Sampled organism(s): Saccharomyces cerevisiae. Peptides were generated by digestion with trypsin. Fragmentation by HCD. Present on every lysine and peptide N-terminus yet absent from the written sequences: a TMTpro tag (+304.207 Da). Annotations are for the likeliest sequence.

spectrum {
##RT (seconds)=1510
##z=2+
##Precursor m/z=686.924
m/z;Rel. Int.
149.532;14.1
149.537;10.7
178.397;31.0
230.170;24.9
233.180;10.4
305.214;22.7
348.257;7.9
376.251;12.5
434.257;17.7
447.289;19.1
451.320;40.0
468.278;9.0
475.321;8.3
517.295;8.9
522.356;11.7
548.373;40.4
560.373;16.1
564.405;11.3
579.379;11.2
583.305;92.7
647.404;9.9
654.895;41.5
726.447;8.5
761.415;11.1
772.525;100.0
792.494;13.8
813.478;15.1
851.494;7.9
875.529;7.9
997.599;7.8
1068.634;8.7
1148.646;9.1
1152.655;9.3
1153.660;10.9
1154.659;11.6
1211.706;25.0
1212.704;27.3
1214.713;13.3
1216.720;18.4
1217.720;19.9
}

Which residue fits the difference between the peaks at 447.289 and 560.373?
The step is 113.084; leucine or isoleucine (L/I) has residue mass 113.084 and matches it.

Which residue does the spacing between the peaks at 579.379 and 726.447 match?
Observed difference: 147.068. Matching residue: phenylalanine (F). Residue mass: 147.068.

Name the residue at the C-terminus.
It is lysine (K).

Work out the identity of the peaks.
intact tag at 305.21, a(1) at 348.26, b(1) at 376.25, b(2) at 447.29, y(1) at 451.32, y(2) at 522.36, b(3) at 560.37, y(3) at 579.38, b(4) at 647.40, y(4) at 726.45, y(5) at 813.48, b(6) at 851.49, y(7) at 997.60

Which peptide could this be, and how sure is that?
  AAISFGAK (prob. 99%)

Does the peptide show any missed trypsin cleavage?
No.

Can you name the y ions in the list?
y1, y2, y3, y4, y5 and y7.

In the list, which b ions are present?
b1, b2, b3, b4 and b6.

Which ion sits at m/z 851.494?
m/z 851.494 is b(6): the first 6 residues (AAISFG), charge 1+.